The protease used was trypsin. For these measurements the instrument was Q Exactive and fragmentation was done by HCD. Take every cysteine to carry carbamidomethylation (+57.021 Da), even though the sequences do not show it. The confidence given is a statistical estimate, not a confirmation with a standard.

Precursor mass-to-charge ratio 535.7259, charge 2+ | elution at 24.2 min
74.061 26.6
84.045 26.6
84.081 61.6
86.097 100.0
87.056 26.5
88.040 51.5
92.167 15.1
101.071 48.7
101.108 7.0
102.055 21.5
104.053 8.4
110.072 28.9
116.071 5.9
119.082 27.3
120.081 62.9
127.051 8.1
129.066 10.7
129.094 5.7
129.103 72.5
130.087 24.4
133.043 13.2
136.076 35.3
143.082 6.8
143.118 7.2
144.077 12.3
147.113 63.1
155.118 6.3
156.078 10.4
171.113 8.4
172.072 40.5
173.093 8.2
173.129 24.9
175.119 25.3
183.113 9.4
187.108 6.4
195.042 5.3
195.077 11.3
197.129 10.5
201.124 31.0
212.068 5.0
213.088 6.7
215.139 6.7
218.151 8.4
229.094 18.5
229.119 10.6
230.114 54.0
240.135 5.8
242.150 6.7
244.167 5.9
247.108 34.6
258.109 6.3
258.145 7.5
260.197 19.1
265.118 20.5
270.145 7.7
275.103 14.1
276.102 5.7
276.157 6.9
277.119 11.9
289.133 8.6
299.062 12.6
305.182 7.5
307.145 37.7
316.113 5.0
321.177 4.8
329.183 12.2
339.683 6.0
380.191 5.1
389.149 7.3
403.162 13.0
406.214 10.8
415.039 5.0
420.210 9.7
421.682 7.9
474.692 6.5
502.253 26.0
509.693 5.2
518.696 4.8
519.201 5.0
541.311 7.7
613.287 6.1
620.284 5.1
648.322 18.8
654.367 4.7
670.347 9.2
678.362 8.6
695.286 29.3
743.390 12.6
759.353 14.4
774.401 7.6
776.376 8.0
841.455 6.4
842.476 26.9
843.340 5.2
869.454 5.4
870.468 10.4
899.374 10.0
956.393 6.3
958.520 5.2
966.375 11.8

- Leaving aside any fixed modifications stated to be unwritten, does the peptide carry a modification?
  No, nothing to report.

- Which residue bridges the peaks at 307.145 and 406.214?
  Observed difference: 99.069. Matching residue: valine (V). Residue mass: 99.068.

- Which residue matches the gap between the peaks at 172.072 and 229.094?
  It works out to 57.022, which fits glycine (G) (residue mass 57.021).

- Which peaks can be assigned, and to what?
  y1 +K 147.113, y2 +C 307.145, y3 +V 406.214, y5 +CE 695.286, y6++ +F 421.682, y7 +G 899.374, y8 +G 956.393, b2 +NG 172.072, b3 +G 229.094, y1-H2O 129.103, y1-NH3 130.087, y2-H2O 289.133, b3-NH3 212.068, a1 87.056, a2 144.077, int(CEV) 389.149, immonium E-H2O 84.045, immonium K-NH3 84.081, immonium K 101.108, immonium E 102.055, immonium F 120.081, immonium C(cam) 133.043

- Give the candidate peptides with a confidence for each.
    NGGFCEVCK (99%)

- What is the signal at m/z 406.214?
  m/z 406.214 = y3; the last 3 residues (VCK), charge 1+.

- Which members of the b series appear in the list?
  b2 and b3.